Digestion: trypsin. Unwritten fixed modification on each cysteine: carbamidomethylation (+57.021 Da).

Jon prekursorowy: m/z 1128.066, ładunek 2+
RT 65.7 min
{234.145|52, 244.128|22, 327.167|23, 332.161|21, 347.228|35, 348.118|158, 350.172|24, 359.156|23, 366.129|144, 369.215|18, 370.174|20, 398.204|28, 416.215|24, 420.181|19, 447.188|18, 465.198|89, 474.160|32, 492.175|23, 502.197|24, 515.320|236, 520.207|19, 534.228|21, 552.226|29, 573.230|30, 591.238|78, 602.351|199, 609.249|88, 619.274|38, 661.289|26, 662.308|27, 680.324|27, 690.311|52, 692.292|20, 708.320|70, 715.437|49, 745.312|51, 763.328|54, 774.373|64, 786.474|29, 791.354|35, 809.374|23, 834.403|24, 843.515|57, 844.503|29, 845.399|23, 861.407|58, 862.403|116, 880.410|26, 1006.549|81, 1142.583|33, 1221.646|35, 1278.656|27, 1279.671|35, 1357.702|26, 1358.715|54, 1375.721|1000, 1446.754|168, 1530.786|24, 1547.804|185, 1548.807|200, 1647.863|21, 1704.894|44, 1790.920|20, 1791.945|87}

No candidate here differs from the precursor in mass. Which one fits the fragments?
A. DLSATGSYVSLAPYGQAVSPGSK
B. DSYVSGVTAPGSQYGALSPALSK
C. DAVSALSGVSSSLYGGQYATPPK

B; DSYVSGVTAPGSQYGALSPALSK. Count of matched b and y ions: 1 for A, 20 for B and 0 for C.

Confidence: 0.99
Matched peaks:
- 234.145: y2
- 347.228: y3
- 515.320: y5
- 602.351: y6
- 715.437: y7
- 786.474: y8
- 1006.549: y10
- 1221.646: y12
- 1278.656: y13
- 1375.721: y14
- 1446.754: y15
- 1547.804: y16
- 1790.920: y19
- 366.129: b3
- 465.198: b4
- 552.226: b5
- 609.249: b6
- 708.320: b7
- 809.374: b8
- 880.410: b9
- 1357.702: y14-H2O
- 1358.715: y14-NH3
- 1530.786: y16-NH3
- 348.118: b3-H2O
- 447.188: b4-H2O
- 534.228: b5-H2O
- 591.238: b6-H2O
- 690.311: b7-H2O
- 791.354: b8-H2O
- 862.403: b9-H2O
- 680.324: a7
- 244.128: internal VSG
- 327.167: internal TAPG
- 332.161: internal SYV-H2O
- 350.172: internal SYV
- 369.215: internal VTAP
- 370.174: internal PGSQ
- 1548.807: y16 iso1